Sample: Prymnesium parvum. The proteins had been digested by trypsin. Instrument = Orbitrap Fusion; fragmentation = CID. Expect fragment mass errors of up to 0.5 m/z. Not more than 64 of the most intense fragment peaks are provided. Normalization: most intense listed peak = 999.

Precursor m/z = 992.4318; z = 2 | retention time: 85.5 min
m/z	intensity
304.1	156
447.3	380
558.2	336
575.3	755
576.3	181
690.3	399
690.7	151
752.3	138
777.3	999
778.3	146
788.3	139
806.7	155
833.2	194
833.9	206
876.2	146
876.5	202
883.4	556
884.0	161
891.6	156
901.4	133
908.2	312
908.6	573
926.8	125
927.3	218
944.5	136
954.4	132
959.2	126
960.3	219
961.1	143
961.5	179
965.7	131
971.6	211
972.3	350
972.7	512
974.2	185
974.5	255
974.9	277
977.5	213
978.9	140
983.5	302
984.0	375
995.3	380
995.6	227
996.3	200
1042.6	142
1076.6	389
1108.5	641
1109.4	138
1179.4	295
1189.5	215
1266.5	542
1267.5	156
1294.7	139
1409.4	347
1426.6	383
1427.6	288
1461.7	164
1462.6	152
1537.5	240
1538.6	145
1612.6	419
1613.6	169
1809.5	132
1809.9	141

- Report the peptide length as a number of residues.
  The peptide has 19 residues.

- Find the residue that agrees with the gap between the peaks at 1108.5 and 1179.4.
  Delta = 70.9; match: alanine (A) (residue mass 71.0).

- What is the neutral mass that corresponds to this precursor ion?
  It comes to 1982.849 Da, via (m/z − 1.00728) × 2.

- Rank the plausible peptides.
  SNVAWC[Carbamidomethyl]SALSMSDGASNAR
Chance of being right: 99%

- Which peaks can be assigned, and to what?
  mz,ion
447.3,y4
575.3,y6
690.3,y7
777.3,y8
908.6,y9
995.3,y10
1108.5,y11
1179.4,y12
1266.5,y13
1426.6,y14
1612.6,y15
806.7,y15 2+
558.2,b5
876.5,b8
1076.6,b10
1294.7,b12
1409.4,b13
1537.5,b15
1809.9,b18
788.3,b7-NH3
1189.5,b11-H2O
983.5,precursor-H2O 2+
576.3,y6 iso1
778.3,y8 iso1
1109.4,y11 iso1
1267.5,y13 iso1
1427.6,y14 iso1
1538.6,b15 iso1
1613.6,y15 iso1

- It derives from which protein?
  Phospholipase B-like (AB1Y20_002655, A0AB34J9S3), residues 87 to 105.

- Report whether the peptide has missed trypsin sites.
  No missed cleavages.

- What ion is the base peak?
  The ion y8 accounts for m/z 777.3: the last 8 residues (SDGASNAR), charge 1+.

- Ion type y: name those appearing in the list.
  y4, y6, y7, y8, y9, y10, y11, y12, y13, y14 and y15.